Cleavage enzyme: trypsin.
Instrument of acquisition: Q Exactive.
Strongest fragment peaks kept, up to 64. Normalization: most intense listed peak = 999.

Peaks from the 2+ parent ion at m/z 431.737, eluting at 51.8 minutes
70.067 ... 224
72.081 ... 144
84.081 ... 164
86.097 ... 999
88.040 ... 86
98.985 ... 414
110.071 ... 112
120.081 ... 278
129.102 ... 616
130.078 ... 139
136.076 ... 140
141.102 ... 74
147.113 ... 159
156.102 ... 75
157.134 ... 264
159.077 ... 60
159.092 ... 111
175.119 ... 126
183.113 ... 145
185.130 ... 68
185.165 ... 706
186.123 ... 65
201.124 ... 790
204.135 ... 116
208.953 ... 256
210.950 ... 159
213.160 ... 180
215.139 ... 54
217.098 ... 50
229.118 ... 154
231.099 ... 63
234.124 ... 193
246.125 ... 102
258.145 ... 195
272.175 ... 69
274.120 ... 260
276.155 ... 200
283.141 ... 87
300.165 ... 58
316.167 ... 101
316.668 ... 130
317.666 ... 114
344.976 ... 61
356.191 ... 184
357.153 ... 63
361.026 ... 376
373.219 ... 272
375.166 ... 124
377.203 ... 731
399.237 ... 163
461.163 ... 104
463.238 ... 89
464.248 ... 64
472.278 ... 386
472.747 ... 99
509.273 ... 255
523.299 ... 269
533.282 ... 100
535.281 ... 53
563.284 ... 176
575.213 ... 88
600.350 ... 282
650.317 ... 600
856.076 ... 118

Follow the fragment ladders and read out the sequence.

Charge 2+ and m/z 431.737 put the neutral mass of the precursor at 861.459 Da.

We read the y series from the C-terminus, starting from water plus a proton (19.018):
y1 147.113: +128.095 = K
y2 276.155: +129.042 = E
y3 377.203: +101.048 = T
y4 563.284: +186.081 = W
y5 650.317: +87.033 = S
Step from the final y ion to the whole peptide (MH+): 212.15 = maybe L/I + V; order not shown

Reading, N- to C-terminus: (212.15 Da)SWTEK (unresolved stretches are given as masses).

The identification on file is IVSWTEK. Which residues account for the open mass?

IV weighs 212.152, for the gap of 212.15.
Total: 861.460 Da calculated, 861.459 Da from the precursor.

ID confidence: confident
Assigned peaks:
m/z 147.113: y1
m/z 276.155: y2
m/z 377.203: y3
m/z 563.284: y4
m/z 650.317: y5
m/z 213.160: b2
m/z 129.102: y1-18
m/z 258.145: y2-18
m/z 185.165: a2
m/z 357.153: internal-SWT-18
m/z 375.166: internal-SWT
m/z 72.081: imm V
m/z 84.081: imm K-17
m/z 86.097: imm L/I
m/z 159.092: imm W